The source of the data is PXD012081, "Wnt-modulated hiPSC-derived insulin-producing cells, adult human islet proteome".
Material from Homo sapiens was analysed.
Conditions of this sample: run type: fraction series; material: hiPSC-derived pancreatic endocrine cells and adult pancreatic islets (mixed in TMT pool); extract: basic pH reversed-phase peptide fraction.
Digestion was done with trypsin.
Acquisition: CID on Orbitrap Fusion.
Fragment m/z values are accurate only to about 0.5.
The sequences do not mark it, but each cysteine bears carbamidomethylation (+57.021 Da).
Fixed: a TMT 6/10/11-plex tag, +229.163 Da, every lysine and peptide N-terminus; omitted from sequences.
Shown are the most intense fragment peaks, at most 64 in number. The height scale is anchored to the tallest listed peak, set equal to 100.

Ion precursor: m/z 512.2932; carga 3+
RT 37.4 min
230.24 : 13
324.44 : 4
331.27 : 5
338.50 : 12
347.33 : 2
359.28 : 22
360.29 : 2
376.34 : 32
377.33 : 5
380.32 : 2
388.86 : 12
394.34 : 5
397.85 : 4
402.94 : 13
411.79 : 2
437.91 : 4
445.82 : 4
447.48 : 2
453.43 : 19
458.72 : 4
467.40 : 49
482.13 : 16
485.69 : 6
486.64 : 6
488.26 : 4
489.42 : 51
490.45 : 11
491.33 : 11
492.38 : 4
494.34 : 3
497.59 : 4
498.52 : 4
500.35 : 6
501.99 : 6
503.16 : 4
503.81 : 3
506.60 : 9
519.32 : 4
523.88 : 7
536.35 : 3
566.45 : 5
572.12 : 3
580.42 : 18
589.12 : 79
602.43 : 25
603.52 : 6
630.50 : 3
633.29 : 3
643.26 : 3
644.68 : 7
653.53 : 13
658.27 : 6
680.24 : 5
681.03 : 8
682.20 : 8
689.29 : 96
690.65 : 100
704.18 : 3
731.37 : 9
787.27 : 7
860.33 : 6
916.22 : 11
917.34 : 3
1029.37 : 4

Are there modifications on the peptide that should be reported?
No modification to report.

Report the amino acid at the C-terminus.
K, lysine.

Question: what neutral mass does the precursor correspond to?
1533.858 Da, from (m/z − 1.00728) × 3.

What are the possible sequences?
1. ECREEILK [0.90]
2. ECREELLK [0.05]

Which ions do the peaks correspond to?
y1 at 376.34; y2 at 489.42; y3 at 602.43; y7++ at 589.12; b1 at 359.28; b2 at 519.32; b3++ at 338.50; b4++ at 402.94; b5++ at 467.40; b6++ at 523.88; a1 at 331.27; prec-H2O+++ at 506.60; b1 isotope at 360.29; y1 isotope at 377.33; y2 isotope at 490.45; y3 isotope at 603.52

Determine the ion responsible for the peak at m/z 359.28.
The m/z 359.28 peak is b1, meaning the first residue (E), charge 1+.

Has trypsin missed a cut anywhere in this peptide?
Yes; the enzyme missed 1, after R3.

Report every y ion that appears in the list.
y1, y2, y3 and y7.

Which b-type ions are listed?
b1, b2, b3, b4, b5 and b6.